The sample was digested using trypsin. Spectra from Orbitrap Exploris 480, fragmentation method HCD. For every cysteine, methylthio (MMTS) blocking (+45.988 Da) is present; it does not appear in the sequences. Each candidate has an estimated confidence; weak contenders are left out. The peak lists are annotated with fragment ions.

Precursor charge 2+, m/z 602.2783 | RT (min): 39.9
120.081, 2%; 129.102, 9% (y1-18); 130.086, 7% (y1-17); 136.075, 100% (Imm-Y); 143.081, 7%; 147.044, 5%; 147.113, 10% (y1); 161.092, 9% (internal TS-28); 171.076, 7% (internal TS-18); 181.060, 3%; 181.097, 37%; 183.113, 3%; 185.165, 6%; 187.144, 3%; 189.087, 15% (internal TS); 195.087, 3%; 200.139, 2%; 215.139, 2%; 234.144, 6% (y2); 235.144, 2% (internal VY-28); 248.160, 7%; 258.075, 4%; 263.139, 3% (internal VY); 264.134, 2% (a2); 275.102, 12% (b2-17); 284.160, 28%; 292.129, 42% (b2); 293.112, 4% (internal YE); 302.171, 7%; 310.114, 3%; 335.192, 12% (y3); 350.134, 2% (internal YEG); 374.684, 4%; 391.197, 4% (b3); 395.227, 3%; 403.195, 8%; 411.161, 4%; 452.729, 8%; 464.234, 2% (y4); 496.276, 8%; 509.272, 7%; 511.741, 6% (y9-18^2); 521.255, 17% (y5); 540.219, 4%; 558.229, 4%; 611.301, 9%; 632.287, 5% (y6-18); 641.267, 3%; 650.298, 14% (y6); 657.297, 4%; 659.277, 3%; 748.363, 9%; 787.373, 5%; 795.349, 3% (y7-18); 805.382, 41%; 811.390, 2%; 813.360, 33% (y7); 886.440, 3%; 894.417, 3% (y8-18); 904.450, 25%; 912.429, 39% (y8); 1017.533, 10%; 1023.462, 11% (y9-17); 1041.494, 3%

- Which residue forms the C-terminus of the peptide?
  Lysine, written K.

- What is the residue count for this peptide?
  It contains 10 residues.

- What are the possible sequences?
    YQVYEGETSK: 0.99

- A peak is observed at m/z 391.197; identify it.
  That's b3 at m/z 391.197, in other words the first 3 residues (YQV), charge 1+.

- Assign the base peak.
  The signal at m/z 136.075 corresponds to Imm-Y, namely the immonium ion of tyrosine.